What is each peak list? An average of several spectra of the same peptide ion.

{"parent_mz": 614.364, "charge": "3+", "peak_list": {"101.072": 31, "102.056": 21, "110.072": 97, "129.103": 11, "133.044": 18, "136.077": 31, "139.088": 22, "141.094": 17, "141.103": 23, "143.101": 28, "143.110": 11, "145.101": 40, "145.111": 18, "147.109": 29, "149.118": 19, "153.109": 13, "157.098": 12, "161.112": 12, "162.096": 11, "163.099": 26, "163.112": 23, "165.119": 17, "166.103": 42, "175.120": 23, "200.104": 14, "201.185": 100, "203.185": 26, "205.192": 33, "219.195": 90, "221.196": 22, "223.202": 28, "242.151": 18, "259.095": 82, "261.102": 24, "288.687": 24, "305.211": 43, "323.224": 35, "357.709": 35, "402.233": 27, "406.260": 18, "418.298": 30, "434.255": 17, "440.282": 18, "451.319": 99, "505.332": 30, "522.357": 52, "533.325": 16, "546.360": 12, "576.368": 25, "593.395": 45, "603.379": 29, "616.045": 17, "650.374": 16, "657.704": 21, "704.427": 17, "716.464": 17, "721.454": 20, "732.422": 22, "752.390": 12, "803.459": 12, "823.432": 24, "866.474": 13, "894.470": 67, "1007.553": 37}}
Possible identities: {"[+304.2054]-TVASC[+57.0215]ALLQAAK[+304.2054]": "near certain"}
Formula: C66[13C]14H141N21[15N]2O23S; Calculated monoisotopic mass: 1840.0702 Da; Share of listed intensity explained: 30%; Backbone bonds with an ion: 10 of 11; Protein match: ATP-dependent dethiobiotin synthetase BioD 1 (bioD1, P13000); Taxon: Escherichia coli
What each peak is: y(1) 451.319, y(2) 522.357, y(3) 593.395, y(4) 721.454, b(1) 406.260, b(2) 505.332, b(3) 576.368, b(5) 823.432, b(6) 894.470, b(7) 1007.553, y(3)-NH3²⁺ 288.687, y(4)-NH3 704.427, a(6) 866.474, imm. Q 101.072, imm. C(cam) 133.044, tag ion 305.211

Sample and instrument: Sample origin: Escherichia coli. The method of fragmentation was HCD.